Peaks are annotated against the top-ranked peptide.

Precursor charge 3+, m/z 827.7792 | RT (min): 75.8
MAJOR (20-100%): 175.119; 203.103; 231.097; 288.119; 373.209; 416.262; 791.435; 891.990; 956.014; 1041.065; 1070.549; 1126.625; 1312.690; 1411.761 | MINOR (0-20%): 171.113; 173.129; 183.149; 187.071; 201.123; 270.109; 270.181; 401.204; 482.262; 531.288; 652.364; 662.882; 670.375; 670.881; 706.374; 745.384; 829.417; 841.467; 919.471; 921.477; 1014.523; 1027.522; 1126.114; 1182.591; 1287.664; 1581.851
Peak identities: 175.12 [y1]; 416.26 [y3]; 531.29 [y4]; 745.38 [y6]; 1070.55 [y9]; 1312.69 [y12]; 706.37 [y13++]; 1581.85 [y15]; 791.44 [y15++]; 956.01 [y18++]; 1041.07 [y20++]; 1126.11 [y22++]; 231.10 [b2]; 288.12 [b3]; 401.20 [b4]; 270.11 [b3-H2O]; 203.10 [a2]; 373.21 [a4]; 171.11 [int(GI)]; 173.13 [int(TV-CO)]; 187.07 [int(EG)]; 201.12 [int(TV)]; 270.18 [int(VGL)]; 1126.63 [y22++ isotope]
Assignment: TEGIGLETVGLVGGKPVEVDDQLR
Estimated confidence: leaning
Close rivals: TEGLGLETVGLVGGKPVEVDDQLR, doubtful

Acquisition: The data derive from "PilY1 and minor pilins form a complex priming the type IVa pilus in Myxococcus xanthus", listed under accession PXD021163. Source species: Myxococcus xanthus DK 1622. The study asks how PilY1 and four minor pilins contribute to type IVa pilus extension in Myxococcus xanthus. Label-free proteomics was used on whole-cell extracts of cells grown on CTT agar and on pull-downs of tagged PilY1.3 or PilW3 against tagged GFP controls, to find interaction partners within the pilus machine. Sample conditions: strain: DK1622 derivative. Protease: trypsin. The instrument in this experiment was Q Exactive.